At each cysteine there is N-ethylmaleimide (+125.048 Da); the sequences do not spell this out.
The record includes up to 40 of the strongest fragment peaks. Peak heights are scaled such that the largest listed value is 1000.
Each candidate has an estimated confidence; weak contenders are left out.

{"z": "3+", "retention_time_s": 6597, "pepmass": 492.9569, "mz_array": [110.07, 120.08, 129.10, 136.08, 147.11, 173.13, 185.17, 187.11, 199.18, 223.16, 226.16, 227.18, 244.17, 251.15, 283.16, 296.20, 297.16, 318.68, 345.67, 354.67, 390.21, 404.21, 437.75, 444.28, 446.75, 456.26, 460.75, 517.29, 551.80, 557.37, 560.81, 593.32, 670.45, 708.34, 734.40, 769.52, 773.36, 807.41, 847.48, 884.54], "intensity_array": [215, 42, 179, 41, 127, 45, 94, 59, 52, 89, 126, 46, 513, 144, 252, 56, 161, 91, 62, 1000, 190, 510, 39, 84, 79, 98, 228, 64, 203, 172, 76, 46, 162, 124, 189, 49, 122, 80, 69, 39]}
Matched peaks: y1+ at 147.11 | y2+ at 244.17 | y4+ at 444.28 | y5+ at 557.37 | y6+ at 670.45 | y7+ at 769.52 | y8+ at 884.54 | b4+ at 456.26 | b5+ at 593.32 | b5++ at 297.16 | b6+ at 708.34 | b6++ at 354.67 | b7+ at 807.41 | b7++ at 404.21 | b8++ at 460.75 | b9++ at 517.29 | b10++ at 560.81 | y1-H2O+ at 129.10 | y2-H2O+ at 226.16 | b6-H2O++ at 345.67 | b10-H2O++ at 551.80 | int. II-CO at 199.18 | int. II at 227.18 | Imm-H at 110.07
What it could be: {"LRADHDVIISLPK": "very high, 99%"}
Chemical formula: C66H113N19O19; Calculated mass: 1475.8460 Da; Precursor error: +1.9 ppm; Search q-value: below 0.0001

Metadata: Derived from Drosophila melanogaster. The digestion used trypsin. Measured on Q Exactive Plus (HCD).